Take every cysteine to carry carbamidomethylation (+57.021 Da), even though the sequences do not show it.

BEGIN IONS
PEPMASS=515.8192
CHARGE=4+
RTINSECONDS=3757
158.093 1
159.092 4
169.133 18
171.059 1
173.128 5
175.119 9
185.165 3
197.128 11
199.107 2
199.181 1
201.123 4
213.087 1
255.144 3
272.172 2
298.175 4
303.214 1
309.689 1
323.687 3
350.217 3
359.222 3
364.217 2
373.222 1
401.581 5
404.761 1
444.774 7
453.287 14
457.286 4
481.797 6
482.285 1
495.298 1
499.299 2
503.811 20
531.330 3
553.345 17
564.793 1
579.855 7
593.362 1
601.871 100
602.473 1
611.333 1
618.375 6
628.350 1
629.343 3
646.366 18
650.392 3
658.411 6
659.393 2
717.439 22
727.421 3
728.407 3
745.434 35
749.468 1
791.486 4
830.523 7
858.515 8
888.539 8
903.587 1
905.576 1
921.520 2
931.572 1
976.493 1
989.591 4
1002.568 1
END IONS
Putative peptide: QLRTFVLPVTPPRLVAPR (very strong)
PTMs: none; Chemical formula: C96H162N28O22; Calculated monoisotopic mass: 2059.2418 Da; Mass error: +2.8 ppm; Share of listed intensity explained: 87%; Cleavages seen: 10 of 17; Protein: Intercellular adhesion molecule 3 (ICAM3, P32942); Species: Homo sapiens; Stretches of unproven order: Q1-T4, P12-A16
Peak annotations: 158.09 is y1-NH3+, 169.13 is internal-PV-CO, 173.13 is internal-VT-CO, 175.12 is y1+, 197.13 is internal-PV, 199.11 is internal-TP, 201.12 is internal-VT, 255.14 is y2-NH3+, 272.17 is y2+, 298.18 is internal-PVT, 323.69 is b5++, 364.22 is b6-H2O++, 373.22 is b6++, 401.58 is y11+++, 404.76 is y7++, 444.77 is y8-NH3++, 453.29 is y8++, 495.30 is y9-NH3++, 499.30 is b4+, 503.81 is y9++, 553.35 is y10++, 593.36 is y11-NH3++, 601.87 is y11++, 618.38 is a5+, 628.35 is b5-H2O+, 629.34 is b5-NH3+, 646.37 is b5+, 658.41 is y12++, 717.44 is a6+, 727.42 is b6-H2O+, 728.41 is b6-NH3+, 745.43 is b6+, 791.49 is y7-NH3+, 830.52 is a7+, 858.52 is b7+, 888.54 is y8-NH3+, 989.59 is y9-NH3+

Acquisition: The sample is from Homo sapiens. Sample details: clinical group: rheumatoid arthritis; material: CD14+ monocytes; method: LC-MS/MS Q Exactive. The sample was digested using trypsin. Method used for fragmentation: HCD.